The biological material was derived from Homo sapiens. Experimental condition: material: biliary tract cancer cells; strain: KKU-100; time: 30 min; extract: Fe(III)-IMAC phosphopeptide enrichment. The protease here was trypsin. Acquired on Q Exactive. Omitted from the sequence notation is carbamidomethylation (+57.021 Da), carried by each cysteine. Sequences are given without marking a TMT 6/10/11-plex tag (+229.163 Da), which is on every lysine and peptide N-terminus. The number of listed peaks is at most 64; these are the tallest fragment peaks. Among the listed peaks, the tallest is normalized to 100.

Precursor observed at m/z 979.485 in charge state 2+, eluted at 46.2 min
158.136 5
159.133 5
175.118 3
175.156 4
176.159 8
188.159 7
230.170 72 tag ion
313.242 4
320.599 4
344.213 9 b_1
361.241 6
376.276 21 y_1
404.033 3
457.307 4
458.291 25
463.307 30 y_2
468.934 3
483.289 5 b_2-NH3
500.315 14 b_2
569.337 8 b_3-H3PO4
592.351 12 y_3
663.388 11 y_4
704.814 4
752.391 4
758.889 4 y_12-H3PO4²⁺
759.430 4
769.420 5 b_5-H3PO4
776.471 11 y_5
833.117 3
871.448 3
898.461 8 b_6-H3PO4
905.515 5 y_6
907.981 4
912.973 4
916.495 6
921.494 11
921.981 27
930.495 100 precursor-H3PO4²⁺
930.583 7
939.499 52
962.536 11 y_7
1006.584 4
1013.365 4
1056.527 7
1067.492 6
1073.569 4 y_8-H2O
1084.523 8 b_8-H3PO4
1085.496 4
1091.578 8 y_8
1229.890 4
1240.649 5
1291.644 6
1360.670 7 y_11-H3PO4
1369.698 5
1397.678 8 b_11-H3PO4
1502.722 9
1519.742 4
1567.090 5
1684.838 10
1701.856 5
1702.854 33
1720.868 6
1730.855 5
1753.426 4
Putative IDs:
- NRS[Phospho]AEEGELAESK | 99%
Theoretical neutral mass: 1956.9559 Da
Bonds covered: 10 of 12
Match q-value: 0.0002
Protein match: 182 kDa tankyrase-1-binding protein (TNKS1BP1, Q9C0C2)
Protein positions: 1664-1676